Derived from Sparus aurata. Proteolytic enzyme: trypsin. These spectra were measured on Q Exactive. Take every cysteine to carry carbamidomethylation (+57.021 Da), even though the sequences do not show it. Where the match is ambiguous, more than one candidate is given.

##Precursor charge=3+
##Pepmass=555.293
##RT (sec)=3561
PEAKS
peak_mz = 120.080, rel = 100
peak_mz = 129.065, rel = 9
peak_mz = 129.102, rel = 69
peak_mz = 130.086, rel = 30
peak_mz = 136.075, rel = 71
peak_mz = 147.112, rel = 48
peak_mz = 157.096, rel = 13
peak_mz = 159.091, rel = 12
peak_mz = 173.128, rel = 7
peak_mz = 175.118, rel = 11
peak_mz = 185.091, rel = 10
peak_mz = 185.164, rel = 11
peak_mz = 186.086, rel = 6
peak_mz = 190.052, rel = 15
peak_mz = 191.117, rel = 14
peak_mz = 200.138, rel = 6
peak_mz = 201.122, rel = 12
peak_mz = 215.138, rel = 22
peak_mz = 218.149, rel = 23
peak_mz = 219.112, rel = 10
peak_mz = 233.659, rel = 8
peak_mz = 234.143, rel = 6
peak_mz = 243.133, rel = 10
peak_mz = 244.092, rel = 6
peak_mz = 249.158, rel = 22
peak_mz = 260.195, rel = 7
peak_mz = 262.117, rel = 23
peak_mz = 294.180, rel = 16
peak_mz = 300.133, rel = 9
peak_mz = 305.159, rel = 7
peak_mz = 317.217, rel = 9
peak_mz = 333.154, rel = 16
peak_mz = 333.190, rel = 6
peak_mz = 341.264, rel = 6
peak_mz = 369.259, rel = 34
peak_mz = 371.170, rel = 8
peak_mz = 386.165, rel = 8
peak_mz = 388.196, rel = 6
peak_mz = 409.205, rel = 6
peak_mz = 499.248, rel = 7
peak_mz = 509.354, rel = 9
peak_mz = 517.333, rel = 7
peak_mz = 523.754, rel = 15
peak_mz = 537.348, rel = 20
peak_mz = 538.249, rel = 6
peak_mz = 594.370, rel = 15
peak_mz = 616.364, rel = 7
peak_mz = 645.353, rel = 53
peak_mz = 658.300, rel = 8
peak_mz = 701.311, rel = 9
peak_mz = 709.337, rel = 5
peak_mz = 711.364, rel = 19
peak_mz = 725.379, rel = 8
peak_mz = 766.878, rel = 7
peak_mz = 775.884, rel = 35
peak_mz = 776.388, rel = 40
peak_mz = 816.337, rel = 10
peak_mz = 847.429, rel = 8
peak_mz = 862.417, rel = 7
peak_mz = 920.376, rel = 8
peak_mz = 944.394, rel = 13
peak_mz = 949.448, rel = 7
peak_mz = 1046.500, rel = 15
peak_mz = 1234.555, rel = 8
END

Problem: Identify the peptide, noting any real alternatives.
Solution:
#1 IEERPETYESLVAK, probability 90%

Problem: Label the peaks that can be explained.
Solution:
129.102: y1-H2O
130.086: y1-NH3
136.075: immonium Y
147.112: y1
200.138: y2-H2O
201.122: y2-NH3
215.138: a2
218.149: y2
243.133: b2
317.217: y3
517.333: y5
711.364: y12++
766.878: y13-H2O++
775.884: y13++
776.388: y13++ iso1
1234.555: b10

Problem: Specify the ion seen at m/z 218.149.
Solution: That's y2 at m/z 218.149, in other words the last 2 residues (AK), charge 1+.